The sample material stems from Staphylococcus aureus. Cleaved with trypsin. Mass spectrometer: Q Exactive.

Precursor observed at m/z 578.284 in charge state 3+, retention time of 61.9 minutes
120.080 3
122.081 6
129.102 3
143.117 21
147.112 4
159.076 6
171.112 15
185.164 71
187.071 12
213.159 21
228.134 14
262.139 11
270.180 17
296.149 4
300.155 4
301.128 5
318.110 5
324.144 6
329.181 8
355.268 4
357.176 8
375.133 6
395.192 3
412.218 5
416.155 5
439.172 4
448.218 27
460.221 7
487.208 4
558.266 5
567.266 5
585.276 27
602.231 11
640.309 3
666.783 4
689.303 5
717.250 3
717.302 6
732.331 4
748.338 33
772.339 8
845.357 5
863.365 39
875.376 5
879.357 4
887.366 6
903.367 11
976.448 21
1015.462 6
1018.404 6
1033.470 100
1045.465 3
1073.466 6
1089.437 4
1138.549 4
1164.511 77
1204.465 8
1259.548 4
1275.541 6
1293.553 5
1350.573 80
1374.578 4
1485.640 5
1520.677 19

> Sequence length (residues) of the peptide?
Residue count: 15.

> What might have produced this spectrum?
VIGIGEMGLDYHWDK
Reliability: 99%

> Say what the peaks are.
- 129.102: y1-H2O
- 143.117: int. IG-CO
- 147.112: y1
- 159.076: int. GE-CO
- 171.112: int. IG
- 185.164: a2
- 187.071: int. GE
- 213.159: b2
- 228.134: int. GIG
- 262.139: y2
- 270.180: b3
- 296.149: int. HW-CO
- 300.155: int. IGE
- 301.128: int. YH
- 318.110: int. GEM
- 324.144: int. HW
- 357.176: int. GIGE
- 375.133: int. GEMG
- 416.155: int. DYH
- 439.172: int. HWD
- 448.218: y3
- 487.208: int. YHW
- 567.266: y4-H2O
- 585.276: y4
- 602.231: int. DYHW
- 666.783: y11-H2O²⁺
- 732.331: y12²⁺
- 748.338: y5
- 845.357: y6-H2O
- 863.365: y6
- 976.448: y7
- 1015.462: y8-H2O
- 1033.470: y8
- 1164.511: y9
- 1275.541: y10-H2O
- 1293.553: y10
- 1350.573: y11
- 1520.677: y13

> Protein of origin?
Deoxyribonuclease YcfH (ycfH, A0A8G2M9R9), residues 87 to 101 (other genes whose proteins hold it: 4).

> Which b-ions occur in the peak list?
b2 and b3.

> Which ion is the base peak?
The peak at m/z 1033.470 is the ion y8, which here means the last 8 residues (GLDYHWDK), charge 1+.

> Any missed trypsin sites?
None present.